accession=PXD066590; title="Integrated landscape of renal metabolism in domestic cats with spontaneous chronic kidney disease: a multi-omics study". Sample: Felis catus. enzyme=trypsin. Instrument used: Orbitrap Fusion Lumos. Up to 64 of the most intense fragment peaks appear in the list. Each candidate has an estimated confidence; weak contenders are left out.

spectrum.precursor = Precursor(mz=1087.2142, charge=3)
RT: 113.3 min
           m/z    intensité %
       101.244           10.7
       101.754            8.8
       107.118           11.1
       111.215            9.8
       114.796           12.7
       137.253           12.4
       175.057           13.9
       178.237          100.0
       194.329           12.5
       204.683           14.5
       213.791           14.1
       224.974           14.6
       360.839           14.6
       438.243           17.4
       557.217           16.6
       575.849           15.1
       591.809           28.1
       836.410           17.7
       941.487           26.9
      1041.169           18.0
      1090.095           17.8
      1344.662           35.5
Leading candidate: [TMT6plex]-ENVPENNRPATGYPLPPQIFNESQYR (confidence 60%)
Neutral mass: 3258.621 Da
Peak assignments:
| m/z | ion |
|---|---|
| 591.809 | b8^2 |
| 836.410 | b13^2 |
| 941.487 | b15^2 |
| 1344.662 | y23^2 |